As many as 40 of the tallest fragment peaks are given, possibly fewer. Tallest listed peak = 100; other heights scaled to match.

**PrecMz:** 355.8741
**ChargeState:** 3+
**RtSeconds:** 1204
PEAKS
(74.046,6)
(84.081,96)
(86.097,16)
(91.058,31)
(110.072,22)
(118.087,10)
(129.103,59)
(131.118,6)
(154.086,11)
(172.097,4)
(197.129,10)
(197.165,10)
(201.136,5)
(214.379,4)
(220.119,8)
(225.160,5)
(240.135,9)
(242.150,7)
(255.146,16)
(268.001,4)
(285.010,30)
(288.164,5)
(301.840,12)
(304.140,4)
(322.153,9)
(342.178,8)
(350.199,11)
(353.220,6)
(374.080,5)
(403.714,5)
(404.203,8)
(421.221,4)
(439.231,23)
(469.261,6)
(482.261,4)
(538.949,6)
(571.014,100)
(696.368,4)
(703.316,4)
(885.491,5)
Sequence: KLQEKPSHV (very strong)
PTMs: none; Elemental formula: C47H80N14O14; Theoretical neutral mass: 1064.5978 Da; Error: +2.5 ppm; Matched intensity: 44%; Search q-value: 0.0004; From protein: Serine protease inhibitor Kazal-type 5 (SPINK5, Q9NQ38); Position in protein: 965-973; Organism: Homo sapiens; Measured neutral mass: 1064.600 Da
Marked peaks: {"y(1)": 118.087, "y(2)": 255.146, "y(3)": 342.178, "y(4)": 439.231, "y(4)++": 220.119, "y(6)": 696.368, "y(8)++": 469.261, "y(4)-H2O": 421.221, "y(7)-H2O++": 403.714, "y(7)-NH3++": 404.203, "b(2)-NH3": 225.160, "b(3)-NH3": 353.220, "b(4)-NH3": 482.261, "precursor-NH3+++": 350.199, "internal PSH-H2O": 304.140, "internal PSH": 322.153, "immonium K-NH3": 84.081, "immonium L/I": 86.097, "immonium H": 110.072}

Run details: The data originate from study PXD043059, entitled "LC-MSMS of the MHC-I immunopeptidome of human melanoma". The sample originates from Homo sapiens. Recorded for this sample: extract: MHC class I immunoprecipitated peptides. Digestion: none; peptides measured without protease treatment. These spectra were measured on orbitrap.